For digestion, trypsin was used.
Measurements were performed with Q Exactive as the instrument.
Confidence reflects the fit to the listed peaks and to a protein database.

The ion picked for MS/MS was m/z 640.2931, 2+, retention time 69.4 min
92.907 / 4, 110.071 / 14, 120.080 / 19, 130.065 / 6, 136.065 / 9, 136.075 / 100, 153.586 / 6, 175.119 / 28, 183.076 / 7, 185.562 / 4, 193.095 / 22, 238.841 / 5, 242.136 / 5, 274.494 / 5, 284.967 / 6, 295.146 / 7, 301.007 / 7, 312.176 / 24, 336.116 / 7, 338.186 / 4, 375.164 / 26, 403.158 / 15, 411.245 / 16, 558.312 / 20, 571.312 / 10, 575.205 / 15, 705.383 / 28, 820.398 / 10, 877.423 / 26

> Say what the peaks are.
{"110.071": "H immonium", "120.080": "F immonium", "136.075": "Y immonium", "175.119": "y1", "183.076": "b2", "295.146": "y2-NH3", "312.176": "y2", "336.116": "int YGD", "375.164": "a4", "403.158": "b4", "411.245": "y3", "558.312": "y4", "575.205": "b6", "705.383": "y5", "820.398": "y6", "877.423": "y7"}

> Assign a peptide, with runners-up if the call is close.
1) (pyro)-QAGYGDFFVHR (0.99)

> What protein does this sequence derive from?
Peptidase M24 (NITMOv2_0188, A0A0K2G6Q5), residues 318 to 328.

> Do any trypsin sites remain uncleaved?
No.

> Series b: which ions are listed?
b2, b4 and b6.